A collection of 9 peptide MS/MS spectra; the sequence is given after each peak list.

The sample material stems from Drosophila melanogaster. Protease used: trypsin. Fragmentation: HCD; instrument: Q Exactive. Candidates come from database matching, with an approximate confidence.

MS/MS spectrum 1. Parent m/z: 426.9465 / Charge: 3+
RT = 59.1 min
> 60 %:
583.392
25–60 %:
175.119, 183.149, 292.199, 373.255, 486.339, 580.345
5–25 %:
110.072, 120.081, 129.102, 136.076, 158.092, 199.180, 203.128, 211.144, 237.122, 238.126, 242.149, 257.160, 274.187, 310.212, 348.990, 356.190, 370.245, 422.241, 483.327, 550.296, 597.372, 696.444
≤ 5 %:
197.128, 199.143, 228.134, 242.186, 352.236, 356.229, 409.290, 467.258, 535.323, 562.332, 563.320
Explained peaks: 175.119 (y1) | 274.187 (y2) | 373.255 (y3) | 486.339 (y4) | 583.392 (y5) | 292.199 (y5(2+)) | 242.186 (b2) | 370.245 (b3) | 483.327 (b4) | 597.372 (b5) | 696.444 (b6) | 158.092 (y1-NH3) | 257.160 (y2-NH3) | 356.229 (y3-NH3) | 352.236 (b3-H2O) | 580.345 (b5-NH3) | 183.149 (int. PL-CO) | 197.128 (int. VP) | 199.143 (int. VV) | 211.144 (int. PL) | 228.134 (int. LN) | 242.149 (int. LQ) | 310.212 (int. VPL) | 356.190 (int. QLN)
Putative IDs:
1. KLQLNVPLVVR (99%)
Mods: none; Cleavages seen: 9 of 10

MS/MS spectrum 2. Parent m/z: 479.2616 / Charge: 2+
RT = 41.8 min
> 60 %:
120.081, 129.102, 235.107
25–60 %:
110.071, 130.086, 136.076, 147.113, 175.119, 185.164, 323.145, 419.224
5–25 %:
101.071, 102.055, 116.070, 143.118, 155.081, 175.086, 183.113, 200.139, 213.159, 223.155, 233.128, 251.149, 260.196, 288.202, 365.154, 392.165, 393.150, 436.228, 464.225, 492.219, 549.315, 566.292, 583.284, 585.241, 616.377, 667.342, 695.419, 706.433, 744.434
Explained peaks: 147.113 (y1) | 260.196 (y2) | 695.419 (y6) | 585.241 (b5) | 129.102 (y1-H2O) | 130.086 (y1-NH3) | 235.107 (a2) | 323.145 (int. GQH) | 436.228 (int. GQHI) | 101.071 (immonium Q) | 110.071 (immonium H) | 120.081 (immonium F)
Putative IDs:
1. DFGQHILK (98%)
Mods: none; Cleavages seen: 4 of 7

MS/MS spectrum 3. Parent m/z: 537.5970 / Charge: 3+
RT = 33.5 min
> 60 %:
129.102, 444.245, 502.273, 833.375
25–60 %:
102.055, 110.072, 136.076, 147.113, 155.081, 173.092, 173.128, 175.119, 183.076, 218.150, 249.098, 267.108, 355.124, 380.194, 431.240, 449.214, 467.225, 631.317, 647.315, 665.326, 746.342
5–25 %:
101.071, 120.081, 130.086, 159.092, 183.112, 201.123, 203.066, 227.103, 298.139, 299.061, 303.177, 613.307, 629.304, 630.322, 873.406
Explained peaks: 175.119 (y1) | 303.177 (y2) | 431.240 (y3) | 502.273 (y4) | 631.317 (y5) | 746.342 (y6) | 833.375 (y7) | 267.108 (b2) | 380.194 (b3) | 467.225 (b4) | 665.326 (b6) | 613.307 (y5-H2O) | 249.098 (b2-H2O) | 449.214 (b4-H2O) | 647.315 (b6-H2O) | 102.055 (a1) | 173.128 (int. LS-CO) | 183.112 (int. LS-H2O) | 201.123 (int. LS) | 203.066 (int. SD) | 101.071 (immonium Q) | 110.072 (immonium H)
Putative IDs:
1. EHLSPTLSDEAQQR (99%)
Mods: none; Cleavages seen: 11 of 13

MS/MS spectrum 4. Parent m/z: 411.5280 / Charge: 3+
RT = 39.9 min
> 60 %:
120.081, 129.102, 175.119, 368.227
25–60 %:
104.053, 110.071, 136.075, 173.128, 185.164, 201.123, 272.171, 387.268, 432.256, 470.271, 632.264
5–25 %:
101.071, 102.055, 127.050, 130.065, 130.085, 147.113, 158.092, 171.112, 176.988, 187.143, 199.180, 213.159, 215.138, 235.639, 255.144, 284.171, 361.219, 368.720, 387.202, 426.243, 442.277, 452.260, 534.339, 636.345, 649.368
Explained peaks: 175.119 (y1) | 272.171 (y2) | 470.271 (y4) | 235.639 (y4(2+)) | 632.264 (b5) | 158.092 (y1-NH3) | 255.144 (y2-NH3) | 452.260 (y4-H2O) | 104.053 (immonium M)
Putative IDs:
1. KSDWDMPTPR (90%)
Mods: none; Cleavages seen: 4 of 9

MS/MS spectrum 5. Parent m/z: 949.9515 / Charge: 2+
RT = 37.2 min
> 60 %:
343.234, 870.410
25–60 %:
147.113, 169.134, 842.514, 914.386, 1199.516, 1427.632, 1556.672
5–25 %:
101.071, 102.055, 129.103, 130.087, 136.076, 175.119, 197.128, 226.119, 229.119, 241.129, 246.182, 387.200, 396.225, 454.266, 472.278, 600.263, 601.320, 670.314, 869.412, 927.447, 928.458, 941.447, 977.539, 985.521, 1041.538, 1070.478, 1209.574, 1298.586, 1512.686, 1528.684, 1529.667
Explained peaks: 147.113 (y1) | 246.182 (y2) | 343.234 (y3) | 472.278 (y4) | 601.320 (y5) | 985.521 (y9) | 387.200 (b3) | 670.314 (b6) | 914.386 (b8) | 1070.478 (b10) | 1199.516 (b11) | 600.263 (b11(2+)) | 1298.586 (b12) | 1427.632 (b13) | 1556.672 (b14) | 129.103 (y1-H2O) | 130.087 (y1-NH3) | 454.266 (y4-H2O) | 241.129 (b2-NH3) | 1528.684 (a14) | 941.447 (precursor-NH3(2+)) | 169.134 (int. PV-CO) | 197.128 (int. PV) | 229.119 (int. VE) | 102.055 (immonium E)
Putative IDs:
1. TREPGEEDGVEVEEPVK (99%)
Mods: none; Cleavages seen: 10 of 16

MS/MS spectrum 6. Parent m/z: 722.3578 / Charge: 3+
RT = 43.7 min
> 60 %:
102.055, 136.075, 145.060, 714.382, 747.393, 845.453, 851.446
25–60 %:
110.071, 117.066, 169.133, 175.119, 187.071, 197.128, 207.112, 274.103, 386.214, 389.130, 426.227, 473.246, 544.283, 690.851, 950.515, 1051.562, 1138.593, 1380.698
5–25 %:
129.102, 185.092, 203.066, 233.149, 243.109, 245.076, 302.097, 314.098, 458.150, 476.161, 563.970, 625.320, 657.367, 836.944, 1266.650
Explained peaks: 175.119 (y1) | 386.214 (y3) | 473.246 (y4) | 544.283 (y5) | 657.367 (y6) | 714.382 (y7) | 851.446 (y8) | 426.227 (y8(2+)) | 950.515 (y9) | 1051.562 (y10) | 1138.593 (y11) | 1266.650 (y12) | 1380.698 (y13) | 690.851 (y13(2+)) | 747.393 (y14(2+)) | 845.453 (y16(2+)) | 145.060 (b2) | 274.103 (b3) | 389.130 (b4) | 476.161 (b5) | 625.320 (y12-NH3(2+)) | 836.944 (y16-NH3(2+)) | 458.150 (b5-H2O) | 117.066 (a2) | 169.133 (int. PV-CO) | 185.092 (int. SP) | 187.071 (int. GE) | 197.128 (int. PV) | 203.066 (int. DS) | 243.109 (int. NQ) | 245.076 (int. ED) | 302.097 (int. GED) | 102.055 (immonium E) | 110.071 (immonium H)
Putative IDs:
1. SGEDSPVLNQSTVHGIASPNR (99%)
Mods: none; Cleavages seen: 17 of 20

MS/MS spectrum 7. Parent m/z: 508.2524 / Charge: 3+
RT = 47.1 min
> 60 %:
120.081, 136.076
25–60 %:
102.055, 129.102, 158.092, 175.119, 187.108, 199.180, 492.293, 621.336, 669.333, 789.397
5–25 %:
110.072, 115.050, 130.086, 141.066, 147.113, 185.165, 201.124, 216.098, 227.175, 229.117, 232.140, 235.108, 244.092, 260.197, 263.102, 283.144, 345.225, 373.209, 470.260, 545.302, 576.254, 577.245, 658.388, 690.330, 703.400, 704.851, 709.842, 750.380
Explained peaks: 175.119 (y1) | 232.140 (y2) | 345.225 (y3) | 492.293 (y4) | 621.336 (y5) | 750.380 (y6) | 669.333 (y11(2+)) | 704.851 (y12(2+)) | 158.092 (a2) | 102.055 (immonium E) | 120.081 (immonium F) | 136.076 (immonium Y)
Putative IDs:
1. NAGRPNYEEFIGR (99%)
Mods: none; Cleavages seen: 8 of 12

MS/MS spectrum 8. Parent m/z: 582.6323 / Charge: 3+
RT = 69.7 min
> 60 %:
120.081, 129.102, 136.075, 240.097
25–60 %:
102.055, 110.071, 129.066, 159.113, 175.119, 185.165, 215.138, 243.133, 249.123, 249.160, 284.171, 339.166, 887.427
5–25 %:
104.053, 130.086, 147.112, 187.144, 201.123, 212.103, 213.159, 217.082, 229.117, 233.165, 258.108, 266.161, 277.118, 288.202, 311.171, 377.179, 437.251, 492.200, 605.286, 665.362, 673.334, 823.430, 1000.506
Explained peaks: 147.112 (y1) | 284.171 (y2) | 673.334 (y5) | 887.427 (y7) | 1000.506 (y8) | 258.108 (b2) | 129.102 (y1-H2O) | 130.086 (y1-NH3) | 266.161 (y2-H2O) | 823.430 (y7-CH4SO) | 240.097 (b2-H2O) | 339.166 (b3-H2O) | 102.055 (a1) | 104.053 (immonium M) | 110.071 (immonium H) | 120.081 (immonium F)
Putative IDs:
1. EQVIEFLDVM(ox)LEHK (90%)
Mods: oxidation on M10; Cleavages seen: 6 of 13

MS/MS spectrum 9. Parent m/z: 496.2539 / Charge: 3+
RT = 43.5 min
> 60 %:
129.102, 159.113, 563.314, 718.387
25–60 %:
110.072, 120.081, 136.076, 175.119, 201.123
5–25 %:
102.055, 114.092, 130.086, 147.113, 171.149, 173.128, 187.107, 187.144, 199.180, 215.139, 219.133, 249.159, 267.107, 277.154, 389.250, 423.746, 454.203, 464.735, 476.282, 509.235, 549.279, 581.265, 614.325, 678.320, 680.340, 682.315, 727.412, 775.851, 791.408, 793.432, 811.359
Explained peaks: 175.119 (y1) | 389.250 (y3) | 476.282 (y4) | 563.314 (y5) | 454.203 (b4) | 682.315 (b6) | 811.359 (b7) | 549.279 (b5-H2O) | 102.055 (immonium E) | 110.072 (immonium H)
Putative IDs:
1. TSHQLDEISSTLR (99%)
Mods: none; Cleavages seen: 7 of 12